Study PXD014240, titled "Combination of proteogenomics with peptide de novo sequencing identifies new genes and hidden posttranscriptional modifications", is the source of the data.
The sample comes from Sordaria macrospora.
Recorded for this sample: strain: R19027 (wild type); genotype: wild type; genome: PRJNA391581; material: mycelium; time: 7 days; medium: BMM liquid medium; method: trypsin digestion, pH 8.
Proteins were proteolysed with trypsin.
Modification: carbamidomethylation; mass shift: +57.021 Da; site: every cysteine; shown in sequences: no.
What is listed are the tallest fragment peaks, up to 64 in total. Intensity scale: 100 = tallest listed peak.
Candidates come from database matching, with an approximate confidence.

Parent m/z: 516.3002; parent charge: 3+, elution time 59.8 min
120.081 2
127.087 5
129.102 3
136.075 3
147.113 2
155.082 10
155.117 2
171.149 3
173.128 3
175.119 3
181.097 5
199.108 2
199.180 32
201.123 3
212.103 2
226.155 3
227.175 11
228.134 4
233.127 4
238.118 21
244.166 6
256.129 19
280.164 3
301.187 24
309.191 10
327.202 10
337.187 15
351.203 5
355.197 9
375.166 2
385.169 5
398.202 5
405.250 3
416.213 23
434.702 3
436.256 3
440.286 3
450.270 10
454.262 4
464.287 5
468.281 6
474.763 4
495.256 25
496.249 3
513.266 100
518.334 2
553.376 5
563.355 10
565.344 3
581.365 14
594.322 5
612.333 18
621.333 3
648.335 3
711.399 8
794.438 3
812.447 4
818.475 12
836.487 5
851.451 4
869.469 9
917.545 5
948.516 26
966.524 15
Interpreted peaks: 147.113 -> y1 +K, 244.166 -> y2 +P, 301.187 -> y3 +G, 416.213 -> y4 +N[Deamidated], 513.266 -> y5 +P, 612.333 -> y6 +V, 711.399 -> y7 +V, 812.447 -> y8 +T, 869.469 -> y9 +G, 966.524 -> y10 +P, 227.175 -> b2 +LL, 581.365 -> b6, 836.487 -> b9 +PGT, 129.102 -> y1-18, 226.155 -> y2-18, 398.202 -> y4-18, 794.438 -> y8-18, 948.516 -> y10-18, 474.763 -> y10-18^2, 464.287 -> b5-18, 563.355 -> b6-18, 818.475 -> b9-18, 917.545 -> b10-18, 199.180 -> a2, 127.087 -> GP-28 internal, 155.082 -> GP internal, 173.128 -> TV-28 internal, 181.097 -> PT-18 internal, 199.108 -> PT internal, 201.123 -> TV internal, 238.118 -> GPT-18 internal, 256.129 -> GPT internal, 355.197 -> GPTV internal, 454.262 -> PGTVV internal
Best match: LLGPTVPGTVVPN[Deamidated]GPK - very high
PTMs: deamidation on N13 | Elemental formula: C71H119N17O21 | Monoisotopic mass: 1545.8766 Da | Bond coverage: 11 of 15 | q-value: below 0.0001 | Protein's organism: Sordaria macrospora | Neutral mass: 1545.879 Da | Order not fixed by the main ion series: G3-V6